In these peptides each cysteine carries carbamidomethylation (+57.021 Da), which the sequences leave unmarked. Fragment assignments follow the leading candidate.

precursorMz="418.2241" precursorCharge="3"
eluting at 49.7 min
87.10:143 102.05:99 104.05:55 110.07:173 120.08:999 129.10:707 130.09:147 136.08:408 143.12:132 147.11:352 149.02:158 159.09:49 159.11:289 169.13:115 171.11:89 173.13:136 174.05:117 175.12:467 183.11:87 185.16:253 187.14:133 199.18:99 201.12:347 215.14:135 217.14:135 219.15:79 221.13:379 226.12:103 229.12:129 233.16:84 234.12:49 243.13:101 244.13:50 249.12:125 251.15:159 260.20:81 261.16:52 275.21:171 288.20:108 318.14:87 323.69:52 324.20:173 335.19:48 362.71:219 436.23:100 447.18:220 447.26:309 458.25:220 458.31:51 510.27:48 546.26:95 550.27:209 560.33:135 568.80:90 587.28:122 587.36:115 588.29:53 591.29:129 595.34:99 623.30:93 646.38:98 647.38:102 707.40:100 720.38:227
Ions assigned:
102.05,E immonium
120.08,F immonium
129.10,y1-H2O
130.09,y1-NH3
147.11,y1
159.09,W immonium
275.21,y2
318.14,b2
447.18,b3
447.26,y4
546.26,b4
560.33,y5
707.40,y6
Putative peptide: VW[+31.9898]EVFIGDKK - 90%
Modified residues: dioxidation on W2
Chemical formula: C59H89N13O17
Mass error: +0.4 ppm
Intensity explained: 32%
Protein match: Glycine N-methyltransferase (A0A7M6UCS4)
Stretches of unproven order: V1-W2, G7-D8

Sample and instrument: The biological material was derived from Nasonia vitripennis. Proteolytic enzyme: trypsin. The instrument in this experiment was Q Exactive HF.